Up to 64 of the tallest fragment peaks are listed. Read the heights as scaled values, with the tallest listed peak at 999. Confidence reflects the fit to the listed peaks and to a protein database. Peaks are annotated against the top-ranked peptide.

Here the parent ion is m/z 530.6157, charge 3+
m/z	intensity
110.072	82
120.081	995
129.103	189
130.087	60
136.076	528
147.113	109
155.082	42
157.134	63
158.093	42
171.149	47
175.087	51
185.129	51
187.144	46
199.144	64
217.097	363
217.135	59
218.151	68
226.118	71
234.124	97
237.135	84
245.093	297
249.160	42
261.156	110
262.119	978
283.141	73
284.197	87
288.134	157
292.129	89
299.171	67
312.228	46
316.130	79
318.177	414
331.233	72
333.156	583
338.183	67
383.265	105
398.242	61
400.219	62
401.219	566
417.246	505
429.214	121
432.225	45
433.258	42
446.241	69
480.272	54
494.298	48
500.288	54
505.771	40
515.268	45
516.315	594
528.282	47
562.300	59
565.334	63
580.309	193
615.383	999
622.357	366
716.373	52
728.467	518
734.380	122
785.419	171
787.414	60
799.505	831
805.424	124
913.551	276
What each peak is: 147.113 [y_1], 218.151 [y_2], 331.233 [y_3], 494.298 [y_4], 565.334 [y_5], 622.357 [y_6], 785.419 [y_7], 505.771 [y_10++], 237.135 [b_2], 338.183 [b_3], 580.309 [b_5], 734.380 [b_7], 805.424 [b_8], 129.103 [y_1-H2O], 130.087 [y_1-NH3], 433.258 [b_4-H2O], 562.300 [b_5-H2O], 716.373 [b_7-H2O], 787.414 [b_8-H2O], 110.072 [imm(H)], 136.076 [imm(Y)]
ID: VHTIEPGAYGAYLAK
Match confidence: 0.99
Molecular formula: C74H112N18O21
Calculated monoisotopic mass: 1588.8249 Da
Precursor mass error: +0.2 ppm
Backbone bonds with an ion: 11 of 14
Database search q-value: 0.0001
Precursor neutral mass: 1588.825 Da

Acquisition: Experimental condition: organism: Helicobacter pylori. The sample was digested using trypsin.